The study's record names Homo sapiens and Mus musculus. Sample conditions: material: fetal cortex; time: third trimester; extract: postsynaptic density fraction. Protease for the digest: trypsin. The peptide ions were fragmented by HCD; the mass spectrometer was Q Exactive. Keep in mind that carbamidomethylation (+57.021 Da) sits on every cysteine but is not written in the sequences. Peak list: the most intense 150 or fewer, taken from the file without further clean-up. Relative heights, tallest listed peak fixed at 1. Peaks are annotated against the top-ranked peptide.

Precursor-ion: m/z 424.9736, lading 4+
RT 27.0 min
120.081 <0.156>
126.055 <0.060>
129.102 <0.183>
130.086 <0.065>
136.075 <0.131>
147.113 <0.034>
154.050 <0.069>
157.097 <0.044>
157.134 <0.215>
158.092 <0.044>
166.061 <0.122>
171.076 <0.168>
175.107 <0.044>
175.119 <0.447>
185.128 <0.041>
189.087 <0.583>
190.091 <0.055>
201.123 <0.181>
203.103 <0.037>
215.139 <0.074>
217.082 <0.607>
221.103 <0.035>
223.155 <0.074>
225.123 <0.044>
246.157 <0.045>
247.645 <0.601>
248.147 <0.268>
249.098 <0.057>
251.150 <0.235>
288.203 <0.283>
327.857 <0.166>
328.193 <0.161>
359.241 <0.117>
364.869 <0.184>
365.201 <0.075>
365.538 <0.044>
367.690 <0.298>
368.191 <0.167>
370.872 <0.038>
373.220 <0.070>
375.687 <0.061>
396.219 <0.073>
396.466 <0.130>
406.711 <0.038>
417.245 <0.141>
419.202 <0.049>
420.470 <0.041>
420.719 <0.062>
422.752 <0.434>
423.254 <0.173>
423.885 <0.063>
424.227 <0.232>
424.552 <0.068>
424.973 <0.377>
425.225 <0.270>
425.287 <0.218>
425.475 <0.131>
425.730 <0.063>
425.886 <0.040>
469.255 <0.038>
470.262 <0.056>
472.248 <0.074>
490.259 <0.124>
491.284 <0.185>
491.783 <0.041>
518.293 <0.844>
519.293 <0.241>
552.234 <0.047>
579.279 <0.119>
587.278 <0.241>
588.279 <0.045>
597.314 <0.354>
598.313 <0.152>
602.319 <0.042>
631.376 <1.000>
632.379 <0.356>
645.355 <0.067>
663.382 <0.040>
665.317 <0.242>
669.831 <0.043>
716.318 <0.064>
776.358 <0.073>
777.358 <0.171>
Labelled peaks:
* 158.092 = y1-NH3
* 175.119 = y1
* 201.123 = a2
* 246.157 = y2
* 327.857 = y8³⁺
* 328.193 = y8³⁺ iso1
* 359.241 = y3
* 370.872 = y9³⁺
* 373.220 = y6²⁺
* 396.219 = y13⁴⁺
* 396.466 = y13⁴⁺ iso1
* 420.470 = precursor-H2O⁴⁺
* 420.719 = precursor-NH3⁴⁺
* 422.752 = y7²⁺
* 423.254 = y7²⁺ iso1
* 424.973 = precursor⁴⁺
* 425.225 = precursor⁴⁺ iso1
* 425.475 = precursor⁴⁺ iso2
* 425.730 = precursor⁴⁺ iso3
* 472.248 = b4
* 490.259 = y12³⁺
* 491.284 = y8²⁺
* 491.783 = y8²⁺ iso1
* 587.278 = b5
* 588.279 = b5 iso1
* 716.318 = b6
Proposed sequence: DLRSDEHVRTELAR - high
Modified residues: none
Elemental formula: C69H117N25O25
Monoisotopic mass: 1695.8652 Da
Precursor mass error: +0.0 ppm
Bond coverage: 10 of 13
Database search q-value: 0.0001
Observed mass: 1695.865 Da
Residues the ladder does not order: R3-S4, R9-E11